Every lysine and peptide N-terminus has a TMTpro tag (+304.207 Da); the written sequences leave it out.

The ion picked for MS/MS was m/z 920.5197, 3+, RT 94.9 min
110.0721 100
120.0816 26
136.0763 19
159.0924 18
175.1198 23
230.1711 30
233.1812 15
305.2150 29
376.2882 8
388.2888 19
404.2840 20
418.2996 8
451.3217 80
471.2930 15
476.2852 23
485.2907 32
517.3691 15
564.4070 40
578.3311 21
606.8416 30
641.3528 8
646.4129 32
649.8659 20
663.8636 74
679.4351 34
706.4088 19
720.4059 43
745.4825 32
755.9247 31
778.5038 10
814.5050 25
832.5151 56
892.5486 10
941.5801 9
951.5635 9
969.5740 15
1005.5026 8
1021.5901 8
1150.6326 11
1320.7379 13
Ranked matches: {"VIEVSHWGNIAVEENVDLK": "99%"}
Mods: only the fixed ones | Calculated mass: 2758.5151 Da | Precursor mass error: +8.0 ppm | Matched intensity: 80% | Backbone bonds with an ion: 18 of 18 | Species: Mus musculus | Order not fixed by the main ion series: none
Explained peaks:
- 451.3217: y1
- 564.4070: y2
- 679.4351: y3
- 778.5038: y4
- 892.5486: y5
- 1021.5901: y6
- 1150.6326: y7
- 1320.7379: y9
- 404.2840: b1
- 517.3691: b2
- 646.4129: b3
- 745.4825: b4
- 832.5151: b5
- 969.5740: b6
- 485.2907: b6++
- 578.3311: b7++
- 606.8416: b8++
- 663.8636: b9++
- 720.4059: b10++
- 755.9247: b11++
- 814.5050: b5-H2O
- 951.5635: b6-H2O
- 476.2852: b6-H2O++
- 376.2882: a1
- 941.5801: a6
- 110.0721: immonium H
- 159.0924: immonium W
- 305.2150: intact tag

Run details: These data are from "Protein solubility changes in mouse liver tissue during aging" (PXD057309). The biological source of the sample is Mus musculus. Sample conditions: run type: fraction series; material: liver; fraction: 48. Protease: trypsin. Spectra were acquired by HCD fragmentation; the instrument was Orbitrap Exploris 480.